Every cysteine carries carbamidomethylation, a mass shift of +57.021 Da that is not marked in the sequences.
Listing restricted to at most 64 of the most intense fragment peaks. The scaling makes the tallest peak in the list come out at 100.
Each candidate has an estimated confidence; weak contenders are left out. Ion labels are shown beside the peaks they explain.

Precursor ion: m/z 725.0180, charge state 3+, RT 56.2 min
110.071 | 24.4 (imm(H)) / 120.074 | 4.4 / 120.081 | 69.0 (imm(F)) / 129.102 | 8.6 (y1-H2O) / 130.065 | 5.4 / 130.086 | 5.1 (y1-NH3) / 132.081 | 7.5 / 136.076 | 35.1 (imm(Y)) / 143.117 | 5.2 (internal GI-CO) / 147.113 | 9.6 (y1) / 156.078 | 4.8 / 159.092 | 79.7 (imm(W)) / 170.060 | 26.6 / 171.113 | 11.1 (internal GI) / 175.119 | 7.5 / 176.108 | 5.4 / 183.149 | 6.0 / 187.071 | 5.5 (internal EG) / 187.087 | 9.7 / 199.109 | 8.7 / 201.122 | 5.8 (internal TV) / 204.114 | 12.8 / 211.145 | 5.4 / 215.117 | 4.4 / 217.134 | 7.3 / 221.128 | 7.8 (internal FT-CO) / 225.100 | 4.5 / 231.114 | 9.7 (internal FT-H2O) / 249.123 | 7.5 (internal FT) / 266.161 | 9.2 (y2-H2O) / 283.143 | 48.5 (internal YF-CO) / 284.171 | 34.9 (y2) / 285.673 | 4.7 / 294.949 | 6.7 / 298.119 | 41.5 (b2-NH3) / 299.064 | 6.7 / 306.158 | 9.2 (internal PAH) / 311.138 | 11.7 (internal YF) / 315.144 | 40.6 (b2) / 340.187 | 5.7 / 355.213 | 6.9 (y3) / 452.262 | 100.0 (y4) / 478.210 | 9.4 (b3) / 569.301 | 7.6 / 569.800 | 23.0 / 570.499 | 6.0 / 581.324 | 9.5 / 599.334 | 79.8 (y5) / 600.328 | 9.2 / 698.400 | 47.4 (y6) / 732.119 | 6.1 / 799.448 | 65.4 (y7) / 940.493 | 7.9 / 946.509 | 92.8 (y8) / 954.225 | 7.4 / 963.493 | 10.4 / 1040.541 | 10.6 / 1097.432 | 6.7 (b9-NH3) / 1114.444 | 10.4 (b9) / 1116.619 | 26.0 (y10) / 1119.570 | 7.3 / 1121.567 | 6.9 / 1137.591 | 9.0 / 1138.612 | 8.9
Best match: WQYFSSEEGIFTVFPAHK, probability 0.99
Mods: none
Chemical formula: C105H141N23O28
Mass error: +0.2 ppm
Bonds covered: 12 of 17
From protein: VWFA and cache domain-containing protein 1 (CACHD1, Q5VU97)
Position in protein: 186-203
Neutral mass: 2172.032 Da

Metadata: The sample was sourced from Homo sapiens. Protease for the digest: trypsin. These are HCD spectra.